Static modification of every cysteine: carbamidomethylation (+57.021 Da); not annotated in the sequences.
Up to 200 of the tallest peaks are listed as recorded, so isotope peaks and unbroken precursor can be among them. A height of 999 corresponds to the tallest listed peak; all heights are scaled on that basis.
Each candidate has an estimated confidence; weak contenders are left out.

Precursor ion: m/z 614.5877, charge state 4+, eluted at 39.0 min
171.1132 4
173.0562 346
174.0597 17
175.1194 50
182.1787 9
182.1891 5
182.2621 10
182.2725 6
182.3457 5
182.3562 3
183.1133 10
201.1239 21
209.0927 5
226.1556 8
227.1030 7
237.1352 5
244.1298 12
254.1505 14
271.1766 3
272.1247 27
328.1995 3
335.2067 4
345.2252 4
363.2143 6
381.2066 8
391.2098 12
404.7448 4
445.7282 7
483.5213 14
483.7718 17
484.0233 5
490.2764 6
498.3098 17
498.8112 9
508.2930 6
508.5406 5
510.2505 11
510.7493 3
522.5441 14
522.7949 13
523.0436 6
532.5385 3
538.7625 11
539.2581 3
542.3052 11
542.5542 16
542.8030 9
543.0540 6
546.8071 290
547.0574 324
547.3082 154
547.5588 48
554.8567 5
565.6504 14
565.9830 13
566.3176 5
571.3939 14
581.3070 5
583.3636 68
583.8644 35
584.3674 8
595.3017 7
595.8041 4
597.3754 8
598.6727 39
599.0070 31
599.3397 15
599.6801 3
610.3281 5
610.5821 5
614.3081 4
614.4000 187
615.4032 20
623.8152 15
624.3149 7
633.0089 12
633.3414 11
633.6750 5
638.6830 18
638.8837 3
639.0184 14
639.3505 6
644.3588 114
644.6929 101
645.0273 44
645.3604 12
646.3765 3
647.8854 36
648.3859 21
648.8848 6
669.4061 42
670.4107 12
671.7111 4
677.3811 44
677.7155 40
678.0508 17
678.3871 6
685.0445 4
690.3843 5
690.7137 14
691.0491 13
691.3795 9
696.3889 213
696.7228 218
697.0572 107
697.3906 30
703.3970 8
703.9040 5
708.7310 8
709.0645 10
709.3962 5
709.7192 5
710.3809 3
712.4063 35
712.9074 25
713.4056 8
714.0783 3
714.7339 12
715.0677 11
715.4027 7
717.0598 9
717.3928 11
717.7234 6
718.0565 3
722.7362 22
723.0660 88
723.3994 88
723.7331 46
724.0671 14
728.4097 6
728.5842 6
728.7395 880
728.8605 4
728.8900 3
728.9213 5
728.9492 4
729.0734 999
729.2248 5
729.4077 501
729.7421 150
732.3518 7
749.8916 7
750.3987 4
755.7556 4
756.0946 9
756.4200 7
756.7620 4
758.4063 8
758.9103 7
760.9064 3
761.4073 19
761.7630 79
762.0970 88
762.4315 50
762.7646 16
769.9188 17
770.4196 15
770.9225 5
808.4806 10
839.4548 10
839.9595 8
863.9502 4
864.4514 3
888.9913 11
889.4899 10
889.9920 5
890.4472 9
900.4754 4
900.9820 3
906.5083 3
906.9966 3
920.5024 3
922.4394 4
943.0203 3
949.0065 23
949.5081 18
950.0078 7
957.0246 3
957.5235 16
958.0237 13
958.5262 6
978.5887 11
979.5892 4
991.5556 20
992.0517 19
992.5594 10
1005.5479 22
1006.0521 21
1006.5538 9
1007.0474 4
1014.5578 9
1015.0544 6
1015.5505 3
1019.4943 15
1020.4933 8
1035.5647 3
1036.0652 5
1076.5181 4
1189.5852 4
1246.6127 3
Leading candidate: [+43.0058]-EVPGVHVRDEEGLGIRPNIGIR (85%)
PTMs: carbamylation on the N-terminus; Molecular formula: C105H175N35O33; Error: +5.1 ppm; Intensity explained: 58%; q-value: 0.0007; Taxon: Candidatus Nitrospira
Fragment assignments:
728.7395 → y20^3
173.0562 → b1
547.0574 → y20^4 iso1
546.8071 → y20^4
696.7228 → y19^3 iso1
696.3889 → y19^3
547.3082 → y20^4 iso2
644.3588 → y17^3
697.0572 → y19^3 iso2
644.6929 → y17^3 iso1
762.0970 → y21^3 iso1
761.7630 → y21^3
583.3636 → y11^2
762.4315 → y21^3 iso2
175.1194 → y1
547.5588 → y20^4 iso3
677.3811 → y18^3
645.0273 → y17^3 iso2
669.4061 → y6
677.7155 → y18^3 iso1
598.6727 → y16^3
647.8854 → y12^2
712.4063 → y13^2
583.8644 → y11^2 iso1
599.0070 → y16^3 iso1
697.3906 → y19^3 iso3
272.1247 → b2
712.9074 → y13^2 iso1
648.3859 → y12^2 iso1
769.9188 → y14^2
678.0508 → y18^3 iso2
174.0597 → b1 iso1
498.3098 → y9^2
762.7646 → y21^3 iso3
957.5235 → y17-17^2
599.3397 → y16^3 iso2
770.4196 → y14^2 iso1
254.1505 → internal-VPG
565.6504 → y15^3
522.5441 → y19^4
522.7949 → y19^4 iso1
958.0237 → y17-17^2 iso1
565.9830 → y15^3 iso1
244.1298 → a2
670.4107 → y6 iso1
645.3604 → y17^3 iso3
391.2098 → internal-PGVH
888.9913 → y16-17^2
978.5887 → y9-17
808.4806 → y7-17
839.4548 → y15-17^2
889.4899 → y16-17^2 iso1
498.8112 → y9^2 iso1
584.3674 → y11^2 iso2
713.4056 → y13^2 iso2
703.3970 → y13-18^2
839.9595 → y15-17^2 iso1
678.3871 → y18^3 iso3
490.2764 → internal-PGVHV
523.0436 → y19^4 iso2
648.8848 → y12^2 iso2
958.5262 → y17-17^2 iso2
703.9040 → y13-18^2 iso1
610.3281 → parent-17^4
566.3176 → y15^3 iso2
237.1352 → internal-VH
610.5821 → parent-17^4 iso1
889.9920 → y16-17^2 iso2
554.8567 → y10^2
1036.0652 → y19-17^2 iso1
770.9225 → y14^2 iso2
345.2252 → y3
979.5892 → y9-17 iso1
335.2067 → y6^2
404.7448 → y7-17^2
900.4754 → b8-17
171.1132 → internal-GL
646.3765 → internal-PGVHVR
1035.5647 → y19-17^2
638.8837 → y12-18^2
271.1766 → y2-17
957.0246 → y17-18^2
328.1995 → y3-17

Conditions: Species sampled: Candidatus Nitrospira inopinata. The peptides come from proteins digested with trypsin. For these measurements the instrument was Q Exactive HF and fragmentation was done by HCD.